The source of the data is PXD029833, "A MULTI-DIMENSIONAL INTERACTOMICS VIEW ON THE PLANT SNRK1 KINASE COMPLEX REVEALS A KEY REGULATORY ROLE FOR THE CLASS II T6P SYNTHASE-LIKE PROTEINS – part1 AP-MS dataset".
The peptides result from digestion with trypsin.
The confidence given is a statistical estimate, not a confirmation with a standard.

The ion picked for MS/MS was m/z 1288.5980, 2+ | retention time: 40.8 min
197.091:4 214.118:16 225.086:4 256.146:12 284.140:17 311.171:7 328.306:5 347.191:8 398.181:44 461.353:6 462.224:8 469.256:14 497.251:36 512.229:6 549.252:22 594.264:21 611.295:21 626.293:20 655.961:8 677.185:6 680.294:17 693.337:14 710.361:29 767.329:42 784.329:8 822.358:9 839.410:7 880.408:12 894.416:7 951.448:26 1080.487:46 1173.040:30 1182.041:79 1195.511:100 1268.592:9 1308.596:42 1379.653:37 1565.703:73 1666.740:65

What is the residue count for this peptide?
Residues: 24.

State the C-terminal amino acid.
Lysine, i.e. K.

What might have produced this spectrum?
VNPWNVEATGEALN[Deamidated]EALSMSDAEK [very strong, 99%]

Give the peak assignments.
b(2)-NH3 (197.091) | b(2) (214.118) | internal PW-CO (256.146) | internal PW (284.140) | b(3) (311.171) | y(3) (347.191) | internal NPW (398.181) | y(4) (462.224) | a(4) (469.256) | b(4) (497.251) | internal NPWN (512.229) | y(5) (549.252) | b(5)-NH3 (594.264) | b(5) (611.295) | internal PWNVE (626.293) | y(6) (680.294) | b(6)-NH3 (693.337) | b(6) (710.361) | y(7) (767.329) | b(7) (839.410) | y(8) (880.408) | y(9) (951.448) | y(10) (1080.487) | y(22)-H2O++ (1173.040) | y(22)++ (1182.041) | y(11) (1195.511) | b(12) (1268.592) | y(12) (1308.596) | y(13) (1379.653) | y(15) (1565.703) | y(16) (1666.740)

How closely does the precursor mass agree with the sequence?
The error is +2.6 ppm relative to the theoretical m/z of 1288.5947.

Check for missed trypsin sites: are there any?
No missed cleavages.